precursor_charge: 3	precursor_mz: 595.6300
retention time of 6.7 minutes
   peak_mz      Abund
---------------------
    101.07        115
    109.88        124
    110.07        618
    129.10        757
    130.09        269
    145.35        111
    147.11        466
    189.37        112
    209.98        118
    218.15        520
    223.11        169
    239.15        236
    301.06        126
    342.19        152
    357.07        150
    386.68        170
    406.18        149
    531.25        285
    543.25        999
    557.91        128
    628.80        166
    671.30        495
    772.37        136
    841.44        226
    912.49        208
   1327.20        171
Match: VRDGDQTTAGTHQTVAK, high
Molecular formula: C72H121N25O28
Calculated monoisotopic mass: 1783.8813 Da
Matched intensity: 75%
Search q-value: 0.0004
Source protein: Membrane protein (SCO3895, Q9X8T1)
Order taken from the database: V1-D5, G10-T11, H12-V15
Assignments: 101.07 is immonium Q | 110.07 is immonium H | 129.10 is y1-H2O | 130.09 is y1-NH3 | 147.11 is y1 | 218.15 is y2 | 239.15 is b2-NH3 | 342.19 is y6 2+ | 386.68 is b7 2+ | 543.25 is b5 | 671.30 is b6 | 772.37 is b7 | 841.44 is y8 | 912.49 is y9

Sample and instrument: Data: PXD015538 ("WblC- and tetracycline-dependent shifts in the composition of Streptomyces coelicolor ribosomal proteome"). The sample was prepared from Streptomyces coelicolor A3(2). Conditions of this sample: strain: A3(2); material: 70S ribosome fraction; genotype: wblC deletion mutant; treatment: tetracycline; dose: 0.25 µg/ml; time: 2 h. Digestion of the proteins employed trypsin. Note that the data were acquired on Q Exactive with HCD fragmentation.